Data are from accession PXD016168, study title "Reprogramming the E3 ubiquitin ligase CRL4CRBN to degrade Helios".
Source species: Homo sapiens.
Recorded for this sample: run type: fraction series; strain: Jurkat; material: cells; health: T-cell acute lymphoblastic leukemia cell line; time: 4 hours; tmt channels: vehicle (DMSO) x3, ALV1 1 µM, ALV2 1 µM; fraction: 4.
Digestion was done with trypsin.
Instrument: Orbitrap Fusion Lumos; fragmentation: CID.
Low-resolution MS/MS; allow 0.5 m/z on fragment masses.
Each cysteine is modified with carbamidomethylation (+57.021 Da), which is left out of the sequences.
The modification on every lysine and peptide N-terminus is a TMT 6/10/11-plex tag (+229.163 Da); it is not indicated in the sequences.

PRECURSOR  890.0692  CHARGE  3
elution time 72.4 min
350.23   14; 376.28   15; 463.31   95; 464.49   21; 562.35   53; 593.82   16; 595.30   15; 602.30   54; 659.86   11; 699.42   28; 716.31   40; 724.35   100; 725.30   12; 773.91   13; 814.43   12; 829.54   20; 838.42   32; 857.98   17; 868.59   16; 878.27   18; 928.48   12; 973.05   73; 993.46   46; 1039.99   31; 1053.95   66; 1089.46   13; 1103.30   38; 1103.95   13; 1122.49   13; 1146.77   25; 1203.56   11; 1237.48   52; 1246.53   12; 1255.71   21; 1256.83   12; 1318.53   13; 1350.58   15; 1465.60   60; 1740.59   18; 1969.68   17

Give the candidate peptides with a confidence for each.
FSMEPGDEDLDCDNDHVSK (prob. 0.99)

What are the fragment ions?
350.23 is y4(2+); 376.28 is y1; 463.31 is y2; 464.49 is y2 iso1; 562.35 is y3; 595.30 is b3; 602.30 is y8(2+); 659.86 is y9(2+); 699.42 is y4; 716.31 is y10(2+); 724.35 is b4; 725.30 is b4 iso1; 773.91 is y11(2+); 814.43 is y5; 829.54 is y12-18(2+); 838.42 is y12(2+); 878.27 is b6; 928.48 is y6; 973.05 is y15(2+); 993.46 is b7; 1053.95 is b16(2+); 1103.30 is b17(2+) or y17(2+); 1122.49 is b8; 1146.77 is y18(2+) or b18(2+); 1203.56 is y8; 1237.48 is b9; 1318.53 is y9; 1350.58 is b10; 1465.60 is b11; 1740.59 is b13; 1969.68 is b15

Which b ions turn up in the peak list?
b3, b4, b6, b7, b8, b9, b10, b11, b13, b15 and b16.

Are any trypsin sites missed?
There are none.

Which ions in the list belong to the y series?
y1, y2, y3, y4, y5, y6, y8, y9, y10, y11, y12 and y15.